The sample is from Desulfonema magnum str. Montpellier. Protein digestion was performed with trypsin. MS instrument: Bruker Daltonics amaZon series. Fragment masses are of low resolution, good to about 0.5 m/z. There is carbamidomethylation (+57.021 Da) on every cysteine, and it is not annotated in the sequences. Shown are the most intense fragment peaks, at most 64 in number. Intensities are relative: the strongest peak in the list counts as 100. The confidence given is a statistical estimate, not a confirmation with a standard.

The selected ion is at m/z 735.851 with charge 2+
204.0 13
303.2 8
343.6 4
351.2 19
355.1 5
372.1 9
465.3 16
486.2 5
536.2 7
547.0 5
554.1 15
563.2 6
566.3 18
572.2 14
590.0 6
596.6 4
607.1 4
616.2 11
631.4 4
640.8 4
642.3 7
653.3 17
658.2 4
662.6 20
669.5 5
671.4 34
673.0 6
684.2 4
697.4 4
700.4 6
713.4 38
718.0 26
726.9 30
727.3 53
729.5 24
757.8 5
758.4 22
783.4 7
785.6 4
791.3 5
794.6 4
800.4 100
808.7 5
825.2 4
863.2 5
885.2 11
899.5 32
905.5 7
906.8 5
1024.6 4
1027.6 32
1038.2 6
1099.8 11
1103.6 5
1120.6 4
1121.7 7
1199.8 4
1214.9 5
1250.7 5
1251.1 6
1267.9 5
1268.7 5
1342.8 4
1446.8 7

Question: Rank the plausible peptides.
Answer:
* AGQDAEVSFTNFGK - secure

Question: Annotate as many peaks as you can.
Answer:
351.2: y_3
355.1: b_4-NH3
372.1: b_4
465.3: y_4
566.3: y_5
572.2: b_6
653.3: b_7-H2O
671.4: b_7
700.4: y_13(2+)
713.4: y_6
726.9: precursor-H2O(2+)
758.4: b_8
783.4: y_7-NH3
800.4: y_7
899.5: y_8
905.5: b_9
1099.8: y_10
1103.6: b_11-NH3
1120.6: b_11
1250.7: b_12-NH3
1342.8: y_12

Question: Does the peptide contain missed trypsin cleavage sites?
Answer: Missed cleavages: none.